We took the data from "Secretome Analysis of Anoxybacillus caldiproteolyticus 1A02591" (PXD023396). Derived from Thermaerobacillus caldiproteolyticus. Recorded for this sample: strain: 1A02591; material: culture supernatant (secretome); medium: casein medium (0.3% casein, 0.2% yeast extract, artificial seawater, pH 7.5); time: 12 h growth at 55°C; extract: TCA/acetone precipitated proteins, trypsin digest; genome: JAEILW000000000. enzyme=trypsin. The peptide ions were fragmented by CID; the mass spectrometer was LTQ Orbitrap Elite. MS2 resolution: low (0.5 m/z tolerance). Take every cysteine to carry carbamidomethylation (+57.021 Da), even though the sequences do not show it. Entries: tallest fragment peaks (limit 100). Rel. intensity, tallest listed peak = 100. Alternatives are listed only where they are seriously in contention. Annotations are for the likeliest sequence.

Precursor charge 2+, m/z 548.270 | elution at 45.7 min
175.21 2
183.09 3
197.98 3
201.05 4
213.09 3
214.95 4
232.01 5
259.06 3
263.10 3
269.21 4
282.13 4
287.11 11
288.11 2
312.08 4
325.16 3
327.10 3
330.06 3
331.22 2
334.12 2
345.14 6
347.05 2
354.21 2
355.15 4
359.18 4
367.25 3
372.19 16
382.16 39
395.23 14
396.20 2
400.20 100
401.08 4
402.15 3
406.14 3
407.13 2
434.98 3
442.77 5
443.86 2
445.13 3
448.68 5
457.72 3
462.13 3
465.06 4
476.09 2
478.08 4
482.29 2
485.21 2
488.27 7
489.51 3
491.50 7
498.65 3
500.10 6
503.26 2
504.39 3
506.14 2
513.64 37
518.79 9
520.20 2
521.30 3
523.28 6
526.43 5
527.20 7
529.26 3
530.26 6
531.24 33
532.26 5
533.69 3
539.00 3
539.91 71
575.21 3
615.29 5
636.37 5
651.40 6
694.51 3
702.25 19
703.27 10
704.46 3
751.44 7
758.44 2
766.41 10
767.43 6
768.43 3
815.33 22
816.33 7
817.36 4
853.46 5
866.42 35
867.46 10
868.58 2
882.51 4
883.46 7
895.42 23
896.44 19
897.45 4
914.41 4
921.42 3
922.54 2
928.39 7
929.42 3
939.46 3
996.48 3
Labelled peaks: y1 +R 175.21, y3 +AL 359.18, y4 +E 488.27, y5 +Y 651.40, y6 +D 766.41, y7 +E 895.42, y8 +T 996.48, b2 +VT 201.05, b4 +ED 445.13, b8 921.42, b2-18 183.09, b3-18 312.08, y6 isotope 767.43, b8 isotope 922.54
Rank 1: VTEDYEALR
Chance of being right: 99%
Mods: none | Calculated monoisotopic mass: 1094.5244 Da | Intensity explained: 10% | Cleavages seen: 7 of 8 | Order not shown by the fragments: A7-L8